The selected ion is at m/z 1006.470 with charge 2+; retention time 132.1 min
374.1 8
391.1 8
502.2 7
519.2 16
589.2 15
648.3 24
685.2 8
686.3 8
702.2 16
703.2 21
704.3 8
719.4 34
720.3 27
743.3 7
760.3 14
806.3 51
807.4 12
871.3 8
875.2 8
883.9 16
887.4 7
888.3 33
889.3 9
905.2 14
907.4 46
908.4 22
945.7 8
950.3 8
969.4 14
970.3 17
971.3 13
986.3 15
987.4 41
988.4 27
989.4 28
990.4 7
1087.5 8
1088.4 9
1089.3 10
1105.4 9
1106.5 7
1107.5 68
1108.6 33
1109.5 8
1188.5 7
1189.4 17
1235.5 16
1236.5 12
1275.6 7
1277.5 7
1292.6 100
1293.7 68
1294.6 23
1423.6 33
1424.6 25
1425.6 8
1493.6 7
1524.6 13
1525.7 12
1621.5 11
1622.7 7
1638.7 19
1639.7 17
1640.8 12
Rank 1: NMQNTMGQVTTSAEQMLK (very strong, 99%)
Modified residues: none; Chemical formula: C80H138N24O30S3; Intensity explained: 78%; From protein: ATP-dependent lipid A-core flippase (msbA, P60753); Position in protein: 195-212; Organism: Escherichia coli
Labelled peaks:
374.1 8 ?
391.1 8 y3
502.2 7 y4-NH3
519.2 16 y4
589.2 15 b5
648.3 24 y5
685.2 8 ?
686.3 8 ?
702.2 16 b6-H2O
703.2 21 b6-NH3
704.3 8 b6-NH3 iso1
719.4 34 y6
720.3 27 ?
743.3 7 ?
760.3 14 b7-NH3
806.3 51 y7
807.4 12 y7 iso1
871.3 8 ?
875.2 8 ?
883.9 16 y16(2+)
887.4 7 b8-H2O
888.3 33 b8-NH3
889.3 9 b8-NH3 iso1
905.2 14 b8
907.4 46 y8
908.4 22 y8 iso1
945.7 8 ?
950.3 8 ?
969.4 14 ?
970.3 17 ?
971.3 13 ?
986.3 15 b9-H2O
987.4 41 b9-NH3
988.4 27 b9-NH3 iso1
989.4 28 ?
990.4 7 ?
1087.5 8 b10-H2O
1088.4 9 b10-NH3
1089.3 10 ?
1105.4 9 b10
1106.5 7 b10 iso1
1107.5 68 y10
1108.6 33 y10 iso1
1109.5 8 ?
1188.5 7 b11-H2O
1189.4 17 b11-NH3
1235.5 16 y11
1236.5 12 y11 iso1
1275.6 7 ?
1277.5 7 ?
1292.6 100 y12
1293.7 68 y12 iso1
1294.6 23 ?
1423.6 33 y13
1424.6 25 y13 iso1
1425.6 8 ?
1493.6 7 b14
1524.6 13 y14
1525.7 12 y14 iso1
1621.5 11 ?
1622.7 7 ?
1638.7 19 y15
1639.7 17 y15 iso1
1640.8 12 ?

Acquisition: The material is from Escherichia coli. The study compares the proteome of Escherichia coli in exponential growth in LB with cells that were suddenly shifted to carbon-free M9 salts for 4 hours. Each condition has two biological replicates, analysed label-free. Recorded for this sample: material: cells. The sample was digested using trypsin. Acquisition details: instrument LTQ Orbitrap Elite, fragmentation CID. Fragment masses are of low resolution, good to about 0.5 m/z.